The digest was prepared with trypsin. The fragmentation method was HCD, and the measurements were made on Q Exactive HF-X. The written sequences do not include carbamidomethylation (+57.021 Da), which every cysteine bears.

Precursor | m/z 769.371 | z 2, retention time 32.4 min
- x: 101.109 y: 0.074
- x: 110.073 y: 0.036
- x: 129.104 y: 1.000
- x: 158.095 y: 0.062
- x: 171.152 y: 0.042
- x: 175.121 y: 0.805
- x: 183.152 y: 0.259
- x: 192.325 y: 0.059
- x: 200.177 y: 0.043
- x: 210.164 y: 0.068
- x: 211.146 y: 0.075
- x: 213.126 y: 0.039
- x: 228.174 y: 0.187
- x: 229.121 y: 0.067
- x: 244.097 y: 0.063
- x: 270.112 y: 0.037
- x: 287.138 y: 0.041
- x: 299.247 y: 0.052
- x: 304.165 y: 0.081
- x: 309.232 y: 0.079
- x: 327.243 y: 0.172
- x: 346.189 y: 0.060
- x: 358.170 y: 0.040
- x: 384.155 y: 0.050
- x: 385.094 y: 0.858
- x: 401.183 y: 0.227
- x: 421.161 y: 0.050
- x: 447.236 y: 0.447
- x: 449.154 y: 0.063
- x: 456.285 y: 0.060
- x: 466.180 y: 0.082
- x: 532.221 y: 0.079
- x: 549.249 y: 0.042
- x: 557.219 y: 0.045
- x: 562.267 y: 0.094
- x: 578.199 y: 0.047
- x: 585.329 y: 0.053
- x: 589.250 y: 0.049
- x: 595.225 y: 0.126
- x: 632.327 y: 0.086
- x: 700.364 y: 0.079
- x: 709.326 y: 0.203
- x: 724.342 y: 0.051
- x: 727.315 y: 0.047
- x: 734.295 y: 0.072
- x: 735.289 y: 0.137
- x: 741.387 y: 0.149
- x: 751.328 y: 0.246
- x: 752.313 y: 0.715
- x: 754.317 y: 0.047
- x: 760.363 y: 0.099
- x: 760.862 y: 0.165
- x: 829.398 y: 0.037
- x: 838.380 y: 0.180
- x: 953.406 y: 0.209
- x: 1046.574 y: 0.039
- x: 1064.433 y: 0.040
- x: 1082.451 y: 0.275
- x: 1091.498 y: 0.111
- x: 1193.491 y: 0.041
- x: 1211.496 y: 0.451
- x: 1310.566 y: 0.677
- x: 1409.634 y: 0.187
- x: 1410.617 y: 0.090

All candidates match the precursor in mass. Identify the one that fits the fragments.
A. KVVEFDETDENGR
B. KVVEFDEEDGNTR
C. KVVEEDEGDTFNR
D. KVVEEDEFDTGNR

D. Count of matched b and y ions: 9 for A, 11 for B, 14 for C and 17 for D.

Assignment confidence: confident
Annotated peaks:
175.121	y1 +R
346.189	y3 +GN
447.236	y4 +T
562.267	y5 +D
838.380	y7 +EF
953.406	y8 +D
1082.451	y9 +E
1211.496	y10 +E
1310.566	y11 +V
1409.634	y12 +V
228.174	b2 +KV
327.243	b3 +V
456.285	b4 +E
585.329	b5 +E
700.364	b6 +D
829.398	b7 +E
1091.498	b9 +FD
158.095	y1-17
1064.433	y9-18
1193.491	y10-18
210.164	b2-18
211.146	b2-17
309.232	b3-18
101.109	a1
200.177	a2
299.247	a3
760.363	precursor-18^2
760.862	precursor-17^2
229.121	int. VE